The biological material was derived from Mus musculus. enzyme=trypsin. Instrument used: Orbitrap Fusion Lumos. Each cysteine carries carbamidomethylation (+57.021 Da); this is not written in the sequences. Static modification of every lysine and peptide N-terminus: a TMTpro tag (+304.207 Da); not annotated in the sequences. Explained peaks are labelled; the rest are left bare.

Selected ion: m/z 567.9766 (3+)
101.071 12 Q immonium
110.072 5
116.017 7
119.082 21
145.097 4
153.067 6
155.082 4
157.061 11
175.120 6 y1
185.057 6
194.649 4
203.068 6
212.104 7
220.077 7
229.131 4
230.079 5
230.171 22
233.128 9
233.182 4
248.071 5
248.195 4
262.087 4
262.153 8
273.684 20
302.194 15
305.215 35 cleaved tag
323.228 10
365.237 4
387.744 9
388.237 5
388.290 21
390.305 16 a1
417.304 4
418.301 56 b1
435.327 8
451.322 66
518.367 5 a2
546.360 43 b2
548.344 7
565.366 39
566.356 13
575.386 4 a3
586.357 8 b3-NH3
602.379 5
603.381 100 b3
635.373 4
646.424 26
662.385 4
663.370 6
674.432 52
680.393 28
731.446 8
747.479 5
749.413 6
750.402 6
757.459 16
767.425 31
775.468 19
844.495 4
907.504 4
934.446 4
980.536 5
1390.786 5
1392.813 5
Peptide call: LQGEDEAAQLAPR
Probability correct: 0.85
Modifications: only the fixed ones; Monoisotopic mass: 1700.9018 Da; Precursor error: +3.6 ppm; Bond coverage: 4 of 12; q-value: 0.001; Protein match: Protein Wnt-2b (Wnt2b, O70283); Protein positions: 4-16; Taxon: Mus musculus; Measured neutral mass: 1700.908 Da; Stretches of unproven order: E4-P12